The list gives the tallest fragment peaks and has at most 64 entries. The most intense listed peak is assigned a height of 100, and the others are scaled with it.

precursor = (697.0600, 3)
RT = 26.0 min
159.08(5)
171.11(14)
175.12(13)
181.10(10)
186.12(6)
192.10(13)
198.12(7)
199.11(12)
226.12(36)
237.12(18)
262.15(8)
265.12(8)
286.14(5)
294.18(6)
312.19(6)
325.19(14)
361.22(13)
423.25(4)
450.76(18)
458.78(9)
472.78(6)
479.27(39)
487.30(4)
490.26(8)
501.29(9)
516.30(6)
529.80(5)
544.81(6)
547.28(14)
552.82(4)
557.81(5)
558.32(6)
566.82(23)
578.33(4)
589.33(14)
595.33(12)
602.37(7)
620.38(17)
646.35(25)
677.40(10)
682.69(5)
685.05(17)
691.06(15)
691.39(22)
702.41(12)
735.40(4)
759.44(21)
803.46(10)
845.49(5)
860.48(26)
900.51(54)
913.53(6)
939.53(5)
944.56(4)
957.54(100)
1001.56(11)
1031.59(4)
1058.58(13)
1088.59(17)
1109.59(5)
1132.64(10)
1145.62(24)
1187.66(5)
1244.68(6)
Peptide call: YTKKVPQVSTPTLVE[Carbamidomethyl]VSR, probability 0.70 / other, probability 0.30
Fragment matches: 171.11: internal-TP-CO; 175.12: y1; 181.10: internal-TP-H2O; 198.12: internal-PQ-CO; 199.11: internal-TP; 226.12: internal-PQ; 237.12: a2; 262.15: y2; 265.12: b2; 286.14: internal-VE[Carbamidomethyl]; 294.18: internal-PTL-H2O; 312.19: internal-PTL; 325.19: internal-VPQ; 361.22: y3; 423.25: b7²⁺; 472.78: b8²⁺; 479.27: y8²⁺; 516.30: b9²⁺; 529.80: y9²⁺; 547.28: y4; 557.81: b10-H2O²⁺; 558.32: b10-H2O²⁺ M+1; 566.82: b10²⁺; 602.37: b5-H2O; 620.38: b5; 646.35: y5; 691.06: prec-H2O³⁺; 691.39: prec-H2O³⁺ M+1; 735.40: y13²⁺; 759.44: y6; 845.49: b7; 860.48: y7; 939.53: y8-H2O; 944.56: b8; 957.54: y8; 1031.59: b9; 1058.58: y9; 1132.64: b10; 1145.62: y10; 1244.68: y11

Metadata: Conditions of this sample: material: plasma. Protease for the digest: trypsin. Fragmentation technique: HCD.